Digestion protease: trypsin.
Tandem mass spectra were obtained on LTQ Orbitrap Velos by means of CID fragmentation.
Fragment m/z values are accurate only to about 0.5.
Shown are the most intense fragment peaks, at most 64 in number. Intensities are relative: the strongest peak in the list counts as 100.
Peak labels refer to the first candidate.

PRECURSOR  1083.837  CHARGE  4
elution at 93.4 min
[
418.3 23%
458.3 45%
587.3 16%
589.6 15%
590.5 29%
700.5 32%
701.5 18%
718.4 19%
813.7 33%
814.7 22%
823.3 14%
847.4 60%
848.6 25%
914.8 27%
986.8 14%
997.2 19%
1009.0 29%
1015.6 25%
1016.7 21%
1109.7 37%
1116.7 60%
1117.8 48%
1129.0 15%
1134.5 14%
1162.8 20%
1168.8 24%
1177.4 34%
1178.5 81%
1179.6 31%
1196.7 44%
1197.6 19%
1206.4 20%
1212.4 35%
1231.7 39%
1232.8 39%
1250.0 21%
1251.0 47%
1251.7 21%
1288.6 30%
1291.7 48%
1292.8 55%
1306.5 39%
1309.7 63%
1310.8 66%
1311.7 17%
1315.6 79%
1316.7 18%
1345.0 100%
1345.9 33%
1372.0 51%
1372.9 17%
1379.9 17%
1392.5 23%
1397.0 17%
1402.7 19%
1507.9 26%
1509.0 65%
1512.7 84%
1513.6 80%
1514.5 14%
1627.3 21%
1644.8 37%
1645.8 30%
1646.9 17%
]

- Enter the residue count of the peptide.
  Length: 32 residues.

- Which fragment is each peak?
  458.3 = y4; 587.3 = y5 +E; 700.5 = y6 +I; 813.7 = y7 +L; 1015.6 = y9 +TT; 1116.7 = y10 +T; 1231.7 = y11 +D; 1507.9 = y13 +YL; 1644.8 = y14 +H; 1177.4 = y17++ +YK(itraq8)I; 1251.0 = y18++ +F; 1315.6 = y19++ +E; 1372.0 = y20++ +L; 1512.7 = y23++ +PAL; 1009.0 = y23+++; 1162.8 = y27+++; 418.3 = b1 +(itraq8)-I; 590.5 = b3 +GD; 718.4 = b4 +Q; 847.4 = b5 +E; 1109.7 = b7 +FD; 1196.7 = b8 +S; 1309.7 = b9 +L; 1288.6 = b17++; 997.2 = b20+++ +IHY; 1291.7 = b9-H2O; 1292.8 = b28+++ or b9-NH3; 1345.0 = b18++ or y12; 701.5 = y6 isotope; 814.7 = y7 isotope; 848.6 = b5 isotope; 1117.8 = y10 isotope; 1197.6 = b8 isotope; 1645.8 = y14 isotope

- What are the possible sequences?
  1. (itraq8)-IGDQEFDSLPALLEFYK(itraq8)IHYLDTTTLIEPVSR | 0.99

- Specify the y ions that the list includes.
  y4, y5, y6, y7, y9, y10, y11, y13, y14, y17, y18, y19, y20, y23 and y27.

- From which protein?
  Adapter molecule crk (Crk, Q63768, Rattus norvegicus), residues 89 to 120.

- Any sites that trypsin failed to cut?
  1 found, after K17.

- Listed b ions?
  b1, b3, b4, b5, b7, b8, b9, b17 and b20.